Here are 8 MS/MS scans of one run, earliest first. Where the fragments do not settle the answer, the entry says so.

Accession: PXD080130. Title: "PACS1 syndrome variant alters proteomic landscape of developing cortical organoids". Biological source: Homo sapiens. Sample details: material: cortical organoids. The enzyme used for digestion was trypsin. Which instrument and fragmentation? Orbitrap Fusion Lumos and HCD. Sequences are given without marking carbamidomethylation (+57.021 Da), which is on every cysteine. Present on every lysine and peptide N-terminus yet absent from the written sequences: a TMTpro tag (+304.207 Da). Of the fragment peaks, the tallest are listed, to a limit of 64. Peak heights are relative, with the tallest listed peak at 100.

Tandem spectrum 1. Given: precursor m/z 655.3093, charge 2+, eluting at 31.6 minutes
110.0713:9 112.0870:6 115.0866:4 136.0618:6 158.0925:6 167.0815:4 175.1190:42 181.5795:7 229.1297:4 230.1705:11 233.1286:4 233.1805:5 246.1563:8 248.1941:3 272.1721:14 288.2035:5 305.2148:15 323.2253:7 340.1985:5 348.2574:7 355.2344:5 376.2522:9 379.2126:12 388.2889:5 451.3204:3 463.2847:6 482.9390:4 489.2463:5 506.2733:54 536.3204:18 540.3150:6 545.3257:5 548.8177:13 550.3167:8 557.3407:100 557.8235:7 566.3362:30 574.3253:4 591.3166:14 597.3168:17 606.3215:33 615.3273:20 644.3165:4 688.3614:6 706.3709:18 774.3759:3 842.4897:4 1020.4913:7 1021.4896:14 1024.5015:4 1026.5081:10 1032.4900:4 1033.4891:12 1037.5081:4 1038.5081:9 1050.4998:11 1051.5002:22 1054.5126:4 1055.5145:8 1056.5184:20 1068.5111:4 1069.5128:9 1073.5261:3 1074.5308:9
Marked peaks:
175.1190	y1
246.1563	y2
506.2733	y4
376.2522	b1
463.2847	b2
550.3167	b3
158.0925	y1-NH3
229.1297	y2-NH3
489.2463	y4-NH3
706.3709	b5-H3PO4
348.2574	a1
606.3215	p-H3PO4 2+
112.0870	R-NH3 immonium
305.2148	cleaved tag
Suggested sequence: ASSSS[+79.9663]PYAR - fairly confident; or ASSS[+79.9663]SPYAR - doubtful
The site of the modification is ambiguous.
Share of listed intensity explained: 30%
Cleavages seen: 6 of 8
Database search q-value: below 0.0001
Neutral mass: 1308.604 Da

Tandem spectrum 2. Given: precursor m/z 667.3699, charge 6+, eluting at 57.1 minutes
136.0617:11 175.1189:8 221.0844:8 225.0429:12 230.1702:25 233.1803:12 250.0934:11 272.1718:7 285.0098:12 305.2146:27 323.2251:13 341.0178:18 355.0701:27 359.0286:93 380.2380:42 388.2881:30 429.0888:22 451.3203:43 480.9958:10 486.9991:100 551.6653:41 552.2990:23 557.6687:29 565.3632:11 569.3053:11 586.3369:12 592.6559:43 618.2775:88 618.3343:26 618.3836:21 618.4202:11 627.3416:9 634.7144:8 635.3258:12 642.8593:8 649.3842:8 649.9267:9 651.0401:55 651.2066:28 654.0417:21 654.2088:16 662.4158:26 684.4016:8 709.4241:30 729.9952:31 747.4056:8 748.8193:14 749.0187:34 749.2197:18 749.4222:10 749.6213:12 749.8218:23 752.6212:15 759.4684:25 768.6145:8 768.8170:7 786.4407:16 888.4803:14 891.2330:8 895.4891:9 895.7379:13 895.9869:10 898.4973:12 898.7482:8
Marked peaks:
451.3203	y1
565.3632	y2
662.4158	y3
759.4684	y4
380.2380	y4 2+
709.4241	y13 3+
888.4803	b10-H3PO4 2+
651.0401	p-H3PO4 6+
305.2146	cleaved tag
651.2066	p-H3PO4 6+ isotope
Suggested sequence: RPNKQEESES[+79.9663]PVERPLKENPPNK - tentative; or RPNKQEES[+79.9663]ESPVERPLKENPPNK - doubtful
The site of the modification is ambiguous.
Neutral mass: 3998.176 Da

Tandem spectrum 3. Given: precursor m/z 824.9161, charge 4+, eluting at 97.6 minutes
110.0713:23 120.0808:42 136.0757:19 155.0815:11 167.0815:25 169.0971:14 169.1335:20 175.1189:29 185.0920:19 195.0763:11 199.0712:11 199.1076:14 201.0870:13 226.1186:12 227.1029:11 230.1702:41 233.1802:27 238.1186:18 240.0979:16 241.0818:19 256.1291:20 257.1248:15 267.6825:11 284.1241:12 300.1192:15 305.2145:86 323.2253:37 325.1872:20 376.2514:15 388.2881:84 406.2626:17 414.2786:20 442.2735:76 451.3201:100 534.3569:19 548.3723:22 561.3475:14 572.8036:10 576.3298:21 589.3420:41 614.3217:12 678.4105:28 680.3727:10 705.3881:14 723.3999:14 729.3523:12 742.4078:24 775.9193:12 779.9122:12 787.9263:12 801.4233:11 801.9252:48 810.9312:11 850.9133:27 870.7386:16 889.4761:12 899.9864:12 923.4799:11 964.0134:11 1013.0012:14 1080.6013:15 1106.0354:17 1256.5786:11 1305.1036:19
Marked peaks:
451.3201	y1
742.4078	y4
889.4761	y5
572.8036	y8 2+
406.2626	b1
850.9133	b9 2+
1013.0012	b12 2+
534.3569	y2-CH4SO
678.4105	y4-CH4SO
1080.6013	y8-CH4SO
576.3298	b3-H3PO4
723.3999	b4-H3PO4
923.4799	b6-H3PO4
801.9252	b9-H3PO4 2+
899.9864	b11-H3PO4 2+
964.0134	b12-H3PO4 2+
238.1186	internal PSA-H2O
256.1291	internal PSA
325.1872	internal PVQ
680.3727	internal SCK
120.0808	F immonium
305.2145	cleaved tag
Suggested sequence: TTS[+79.9663]FAESCKPVQQPSAFGSM[+15.9949]K - tentative; or TT[+79.9663]SFAESCKPVQQPSAFGSM[+15.9949]K - tentative
The site of the modification is ambiguous.
Neutral mass: 3295.635 Da

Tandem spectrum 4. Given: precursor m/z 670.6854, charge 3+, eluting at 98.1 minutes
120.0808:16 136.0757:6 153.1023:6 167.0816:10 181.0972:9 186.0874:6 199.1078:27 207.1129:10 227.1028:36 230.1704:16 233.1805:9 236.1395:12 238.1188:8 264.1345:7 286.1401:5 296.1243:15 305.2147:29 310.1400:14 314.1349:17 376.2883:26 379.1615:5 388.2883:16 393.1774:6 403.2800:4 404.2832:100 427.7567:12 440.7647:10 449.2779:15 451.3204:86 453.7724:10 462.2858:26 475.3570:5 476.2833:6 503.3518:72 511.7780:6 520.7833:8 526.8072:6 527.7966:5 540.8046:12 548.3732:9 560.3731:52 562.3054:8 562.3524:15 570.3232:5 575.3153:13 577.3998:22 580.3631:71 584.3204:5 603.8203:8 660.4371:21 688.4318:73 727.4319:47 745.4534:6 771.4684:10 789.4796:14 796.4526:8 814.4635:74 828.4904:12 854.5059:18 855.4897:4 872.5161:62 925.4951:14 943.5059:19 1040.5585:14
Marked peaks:
451.3204	y1
580.3631	y2
727.4319	y3
814.4635	y4
943.5059	y5
1040.5585	y6
520.7833	y6 2+
404.2832	b1
503.3518	b2
560.3731	b3
688.4318	b4
789.4796	b5
562.3524	y2-H2O
796.4526	y4-H2O
925.4951	y5-H2O
511.7780	y6-H2O 2+
562.3054	y7-H3PO4 2+
771.4684	b5-H2O
872.5161	b6-H3PO4
376.2883	a1
475.3570	a2
660.4371	a4
186.0874	internal GQ
199.1078	internal PE-CO
227.1028	internal PE
296.1243	internal PES-H2O
314.1349	internal PES
120.0808	F immonium
305.2147	cleaved tag
Suggested sequence: VVGQTT[+79.9663]PESFEK - confident
Share of listed intensity explained: 73%
Cleavages seen: 11 of 11
Neutral mass: 2009.034 Da

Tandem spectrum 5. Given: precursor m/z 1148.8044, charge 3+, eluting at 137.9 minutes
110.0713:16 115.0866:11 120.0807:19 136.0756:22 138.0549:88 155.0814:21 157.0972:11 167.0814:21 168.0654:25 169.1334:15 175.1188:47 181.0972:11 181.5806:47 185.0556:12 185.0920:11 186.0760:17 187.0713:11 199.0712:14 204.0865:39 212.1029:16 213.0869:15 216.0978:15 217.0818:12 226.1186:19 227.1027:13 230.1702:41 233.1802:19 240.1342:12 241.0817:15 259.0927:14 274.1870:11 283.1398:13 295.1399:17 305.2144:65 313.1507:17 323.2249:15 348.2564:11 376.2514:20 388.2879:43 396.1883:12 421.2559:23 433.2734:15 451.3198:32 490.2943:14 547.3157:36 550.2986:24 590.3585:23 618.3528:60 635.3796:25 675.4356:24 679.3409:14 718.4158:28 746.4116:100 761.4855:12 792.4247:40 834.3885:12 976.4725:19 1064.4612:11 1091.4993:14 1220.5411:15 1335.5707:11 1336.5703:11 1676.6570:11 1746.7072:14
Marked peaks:
175.1188	y1
274.1870	y2
421.2559	y3
550.2986	y4
679.3409	y5
792.4247	y6
376.2514	b1
433.2734	b2
490.2943	b3
547.3157	b4
618.3528	b5
746.4116	b6
976.4725	y8-H3PO4
1091.4993	y9-H3PO4
1220.5411	y10-H3PO4
1335.5707	y11-H3PO4
348.2564	a1
590.3585	a5
718.4158	a6
120.0807	F immonium
305.2144	cleaved tag
1336.5703	y11-H3PO4 isotope
Suggested sequence: AGGGAQPS[+79.9663]QTATGDPSDEDEDS[+79.9663]DLEEFVR - leaning; or AGGGAQPSQT[+79.9663]ATGDPSDEDEDS[+79.9663]DLEEFVR - doubtful; or AGGGAQPSQTATGDPS[+79.9663]DEDEDS[+79.9663]DLEEFVR - doubtful; or AGGGAQPSQTAT[+79.9663]GDPSDEDEDS[+79.9663]DLEEFVR - doubtful
The site of the modification is ambiguous.
Neutral mass: 3443.391 Da

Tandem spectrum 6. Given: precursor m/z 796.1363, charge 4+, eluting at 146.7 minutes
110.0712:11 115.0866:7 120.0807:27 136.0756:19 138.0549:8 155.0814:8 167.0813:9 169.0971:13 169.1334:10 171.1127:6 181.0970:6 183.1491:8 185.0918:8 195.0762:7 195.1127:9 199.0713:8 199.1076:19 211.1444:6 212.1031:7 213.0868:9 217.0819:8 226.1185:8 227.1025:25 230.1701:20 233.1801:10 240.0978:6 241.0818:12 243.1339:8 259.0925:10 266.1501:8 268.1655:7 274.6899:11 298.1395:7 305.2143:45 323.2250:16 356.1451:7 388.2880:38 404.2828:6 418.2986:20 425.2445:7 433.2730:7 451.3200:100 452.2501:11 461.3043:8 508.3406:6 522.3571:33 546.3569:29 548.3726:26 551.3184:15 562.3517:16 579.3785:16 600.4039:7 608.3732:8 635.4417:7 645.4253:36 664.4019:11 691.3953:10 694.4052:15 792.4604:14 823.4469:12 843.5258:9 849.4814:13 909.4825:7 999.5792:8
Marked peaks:
451.3200	y1
522.3571	y2
635.4417	y3
418.2986	b1
546.3569	b2
645.4253	b3
843.5258	b5
356.1451	internal PEE
305.2143	cleaved tag
Suggested sequence: LQVPTPEEM[+15.9949]SNLT[+79.9663]PESS[+79.9663]PELAK - doubtful; or LQVPT[+79.9663]PEEM[+15.9949]SNLT[+79.9663]PESSPELAK - doubtful; or LQVPTPEEM[+15.9949]SNLTPES[+79.9663]S[+79.9663]PELAK - doubtful; or LQVPTPEEM[+15.9949]S[+79.9663]NLT[+79.9663]PESSPELAK - doubtful
The site of the modification is ambiguous.
Neutral mass: 3180.516 Da

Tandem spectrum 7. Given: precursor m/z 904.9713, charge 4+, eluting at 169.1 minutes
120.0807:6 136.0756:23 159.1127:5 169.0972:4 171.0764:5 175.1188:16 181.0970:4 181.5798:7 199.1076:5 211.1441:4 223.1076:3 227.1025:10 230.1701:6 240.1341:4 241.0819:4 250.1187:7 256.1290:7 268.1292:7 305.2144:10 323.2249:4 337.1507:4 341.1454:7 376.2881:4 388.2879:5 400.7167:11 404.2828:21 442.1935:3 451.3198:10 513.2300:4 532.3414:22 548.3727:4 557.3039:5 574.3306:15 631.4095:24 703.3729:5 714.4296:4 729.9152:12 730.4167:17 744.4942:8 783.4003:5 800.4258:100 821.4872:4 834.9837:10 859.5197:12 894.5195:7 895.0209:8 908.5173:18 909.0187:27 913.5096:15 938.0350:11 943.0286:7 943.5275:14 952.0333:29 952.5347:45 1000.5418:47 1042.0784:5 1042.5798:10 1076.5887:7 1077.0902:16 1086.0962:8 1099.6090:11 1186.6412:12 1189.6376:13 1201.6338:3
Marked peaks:
175.1188	y1
574.3306	y5
703.3729	y6
800.4258	y7
400.7167	y7 2+
913.5096	y8
1000.5418	y9
1099.6090	y10
1186.6412	y11
404.2828	b1
532.3414	b2
631.4095	b3
744.4942	b4
859.5197	b5
1189.6376	b8
729.9152	b10 2+
834.9837	b12 2+
908.5173	b13 2+
557.3039	y5-NH3
783.4003	y7-NH3
943.0286	b14-H3PO4 2+
1042.0784	b16-H3PO4 2+
376.2881	a1
181.0970	internal PT-H2O
199.1076	internal PT
211.1441	internal PL
227.1025	internal PE
341.1454	internal PEN
442.1935	internal PENT
513.2300	internal PENTA
120.0807	F immonium
136.0756	Y immonium
305.2144	cleaved tag
730.4167	b10 2+ isotope
909.0187	b13 2+ isotope
943.5275	b14-H3PO4 2+ isotope
1042.5798	b16-H3PO4 2+ isotope
Suggested sequence: VQVLDTNDLRPLFS[+79.9663]PTSYSVSLPENTAIR - leaning; or VQVLDTNDLRPLFSPT[+79.9663]SYSVSLPENTAIR - doubtful; or VQVLDTNDLRPLFSPTS[+79.9663]YSVSLPENTAIR - doubtful; or VQVLDTNDLRPLFSPTSY[+79.9663]SVSLPENTAIR - doubtful
The site of the modification is ambiguous.
Neutral mass: 3615.856 Da

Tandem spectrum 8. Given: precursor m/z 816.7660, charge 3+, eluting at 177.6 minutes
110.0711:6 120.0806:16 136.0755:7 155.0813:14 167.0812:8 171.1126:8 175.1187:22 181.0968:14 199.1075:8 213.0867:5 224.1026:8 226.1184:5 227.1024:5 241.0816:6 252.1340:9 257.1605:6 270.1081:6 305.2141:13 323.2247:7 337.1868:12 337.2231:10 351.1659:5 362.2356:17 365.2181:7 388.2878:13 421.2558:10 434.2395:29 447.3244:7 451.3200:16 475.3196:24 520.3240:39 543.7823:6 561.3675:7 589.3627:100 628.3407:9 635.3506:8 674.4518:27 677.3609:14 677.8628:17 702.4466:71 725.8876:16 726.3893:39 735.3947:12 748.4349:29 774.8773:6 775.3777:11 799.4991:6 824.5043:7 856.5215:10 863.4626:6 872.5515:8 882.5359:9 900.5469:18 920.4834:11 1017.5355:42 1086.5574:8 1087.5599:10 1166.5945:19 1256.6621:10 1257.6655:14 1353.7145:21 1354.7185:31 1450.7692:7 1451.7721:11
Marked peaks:
175.1187	y1
421.2558	y3
520.3240	y4
635.3506	y5
748.4349	y6
863.4626	y7
920.4834	y8
1017.5355	y9
774.8773	y14 2+
362.2356	b1
475.3196	b2
589.3627	b3
702.4466	b4
799.4991	b5
900.5469	b6
257.1605	y2-NH3
1086.5574	y10-H3PO4
543.7823	y10-H3PO4 2+
1256.6621	y12-H3PO4
1353.7145	y13-H3PO4
677.3609	y13-H3PO4 2+
1450.7692	y14-H3PO4
725.8876	y14-H3PO4 2+
882.5359	b6-H2O
447.3244	a2
561.3675	a3
674.4518	a4
872.5515	a6
155.0813	internal PG
171.1126	internal GL
181.0968	internal PT-H2O
199.1075	internal PT
252.1340	internal PPG
270.1081	internal PGD
365.2181	internal PPGL
120.0806	F immonium
305.2141	cleaved tag
677.8628	y13-H3PO4 2+ isotope
775.3777	y14 2+ isotope
1087.5599	y10-H3PO4 isotope
1257.6655	y12-H3PO4 isotope
1354.7185	y13-H3PO4 isotope
1451.7721	y14-H3PO4 isotope
Suggested sequence: GINLPTPPGLS[+79.9663]PGDLDVFVR - confident
Share of listed intensity explained: 76%
Cleavages seen: 14 of 19
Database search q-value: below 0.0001
Neutral mass: 2447.276 Da